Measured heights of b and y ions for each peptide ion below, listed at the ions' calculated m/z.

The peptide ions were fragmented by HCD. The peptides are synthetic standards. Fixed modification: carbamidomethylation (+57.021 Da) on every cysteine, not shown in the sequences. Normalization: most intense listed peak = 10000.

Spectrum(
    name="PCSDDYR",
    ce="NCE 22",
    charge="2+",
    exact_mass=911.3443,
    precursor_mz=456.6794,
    mz_array=np.array([338.1823, 575.1766, 655.2682, 815.2988, 258.0907, 453.2092, 408.1530, 568.2361, 460.1497, 175.1190, 345.1227]),
    intensity_array=np.array([10000, 8198, 5801, 5298, 3201, 700, 600, 600, 500, 200, 200]),
    ann=["y2", "b5", "y5", "y6", "b2", "y3", "y6^2", "y4", "b4", "y1", "b3"]
)

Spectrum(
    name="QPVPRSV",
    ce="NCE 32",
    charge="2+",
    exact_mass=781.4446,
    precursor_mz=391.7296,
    mz_array=np.array([458.2722, 333.1901, 557.3406, 205.1183, 229.6397, 361.2194, 118.0863, 289.6741, 654.3933]),
    intensity_array=np.array([10000, 4900, 2900, 1400, 800, 800, 700, 600, 600]),
    ann=["y4", "b6^2", "y5", "y2", "y4^2", "y3", "y1", "b5^2", "y6"]
)

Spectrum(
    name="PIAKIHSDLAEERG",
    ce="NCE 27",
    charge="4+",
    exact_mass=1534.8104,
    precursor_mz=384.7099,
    mz_array=np.array([490.2256, 431.7427, 361.1830, 488.2847, 211.1441, 561.2627, 232.1404, 523.8033, 288.1642, 282.1812, 281.1350, 330.7132, 862.4781, 410.2762, 374.2292]),
    intensity_array=np.array([10000, 7700, 5200, 4800, 1801, 1200, 1100, 900, 500, 400, 300, 300, 300, 200, 100]),
    ann=["y4", "b8^2", "y3", "b9^2", "b2", "y5", "y2", "b10^2", "b8^3", "b3", "y5^2", "b6^2", "b8", "b4", "b7^2"]
)

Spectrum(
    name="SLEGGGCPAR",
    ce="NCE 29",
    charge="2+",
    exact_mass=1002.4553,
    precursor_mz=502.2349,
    mz_array=np.array([803.3464, 674.3039, 201.1234, 343.2088, 617.2824, 560.2609, 175.1190, 503.2395, 330.1660, 246.1561, 309.1448, 402.1769, 387.1874]),
    intensity_array=np.array([10000, 9102, 4500, 3601, 2000, 900, 600, 500, 400, 200, 200, 200, 100]),
    ann=["y8", "y7", "b2", "y3", "y6", "y5", "y1", "y4", "b3", "y2", "y6^2", "y8^2", "b4"]
)

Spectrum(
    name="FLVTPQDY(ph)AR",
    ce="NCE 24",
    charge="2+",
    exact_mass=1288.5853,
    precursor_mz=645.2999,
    mz_array=np.array([829.3240, 930.3717, 261.1598, 415.1656, 1029.4401, 465.6895, 360.2282, 461.2758, 515.2237, 571.7657, 604.2126, 489.1857, 732.2712, 1142.5242]),
    intensity_array=np.array([10000, 6201, 6099, 4099, 3501, 2700, 2500, 2400, 1500, 400, 300, 200, 200, 100]),
    ann=["y6", "y7", "b2", "y6^2", "y8", "y7^2", "b3", "b4", "y8^2", "y9^2", "y4", "y3", "y5", "y9"]
)